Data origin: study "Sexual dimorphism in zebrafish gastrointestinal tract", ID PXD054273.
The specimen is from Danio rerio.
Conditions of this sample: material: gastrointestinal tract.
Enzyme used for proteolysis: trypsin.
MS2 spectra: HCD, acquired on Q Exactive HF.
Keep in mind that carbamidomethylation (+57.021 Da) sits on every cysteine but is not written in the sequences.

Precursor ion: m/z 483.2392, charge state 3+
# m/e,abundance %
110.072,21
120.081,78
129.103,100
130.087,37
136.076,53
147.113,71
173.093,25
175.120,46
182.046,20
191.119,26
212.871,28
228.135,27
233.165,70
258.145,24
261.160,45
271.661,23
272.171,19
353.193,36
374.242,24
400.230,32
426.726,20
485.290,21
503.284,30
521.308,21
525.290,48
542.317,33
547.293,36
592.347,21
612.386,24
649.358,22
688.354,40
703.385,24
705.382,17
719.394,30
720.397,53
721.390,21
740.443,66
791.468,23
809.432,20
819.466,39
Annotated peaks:
120.081 imm F
129.103 y1-18
130.087 y1-17
147.113 y1
173.093 a2
258.145 y2-17
261.160 y4^2
374.242 y3
521.308 y4
592.347 y5
703.385 y6-18
721.390 y6
What it could be: {"AEKPEDGEAFVQK": 0.90}
Molecular formula: C63H98N16O23
Monoisotopic mass: 1446.6991 Da
Precursor mass error: -2.3 ppm
Cleavages seen: 5 of 12
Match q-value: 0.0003
From protein: Hydroxyacyl-coenzyme A dehydrogenase, mitochondrial (hadh, Q6DI22)
Taxon: Danio rerio
Peptide ends: one end was not made by the enzyme